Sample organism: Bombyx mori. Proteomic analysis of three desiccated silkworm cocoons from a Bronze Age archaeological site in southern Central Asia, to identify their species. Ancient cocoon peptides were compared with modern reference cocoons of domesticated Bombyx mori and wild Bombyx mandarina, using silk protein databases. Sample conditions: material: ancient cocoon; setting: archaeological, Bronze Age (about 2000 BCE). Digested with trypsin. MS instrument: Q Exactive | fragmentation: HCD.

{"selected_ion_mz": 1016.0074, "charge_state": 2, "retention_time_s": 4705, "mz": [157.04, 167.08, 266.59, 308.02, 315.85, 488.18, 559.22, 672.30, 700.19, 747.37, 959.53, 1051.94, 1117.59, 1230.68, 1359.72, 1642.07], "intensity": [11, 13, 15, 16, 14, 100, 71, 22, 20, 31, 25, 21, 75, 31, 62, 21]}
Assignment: [Gln->pyro-Glu]-QFNDALELGTIVNASGDRK
Confidence: 0.90
Runners-up: -
Calculated monoisotopic mass: 2030.0069 Da | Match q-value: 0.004 | Measured neutral mass: 2030.000 Da
Ions assigned:
- 488.18: b4
- 559.22: b5
- 672.30: b6
- 747.37: y7
- 959.53: y9
- 1117.59: y11
- 1230.68: y12
- 1359.72: y13